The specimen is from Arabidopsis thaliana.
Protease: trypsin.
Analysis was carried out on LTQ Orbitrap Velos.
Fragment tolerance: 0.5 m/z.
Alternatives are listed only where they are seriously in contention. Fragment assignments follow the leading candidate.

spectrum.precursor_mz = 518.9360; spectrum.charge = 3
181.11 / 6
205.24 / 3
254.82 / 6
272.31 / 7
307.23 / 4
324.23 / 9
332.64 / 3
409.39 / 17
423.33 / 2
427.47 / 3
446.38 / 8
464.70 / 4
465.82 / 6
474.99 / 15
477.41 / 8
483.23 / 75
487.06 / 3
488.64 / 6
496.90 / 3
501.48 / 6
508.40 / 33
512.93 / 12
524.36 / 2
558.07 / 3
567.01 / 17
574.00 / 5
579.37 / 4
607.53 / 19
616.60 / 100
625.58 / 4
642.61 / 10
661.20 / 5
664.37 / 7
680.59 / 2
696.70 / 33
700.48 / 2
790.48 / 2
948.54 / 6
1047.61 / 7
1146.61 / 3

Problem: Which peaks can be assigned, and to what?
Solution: 205.24: y3(2+), 254.82: y4(2+), 272.31: y2, 324.23: b2, 409.39: y3, 423.33: b3, 446.38: b7(2+), 465.82: b8-H2O(2+), 474.99: b8(2+), 508.40: y4, 512.93: parent-H2O(3+), 524.36: b9(2+), 558.07: y10-H2O(2+), 567.01: y10(2+), 574.00: b10(2+), 579.37: b4, 607.53: y5, 616.60: y11(2+), 642.61: b11(2+), 664.37: y6, 696.70: y12(2+), 790.48: b6, 948.54: b8, 1047.61: b9, 1146.61: b10

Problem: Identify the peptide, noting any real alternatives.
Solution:
1) YC[+57.0215]VRPNTGVVHPR - 99%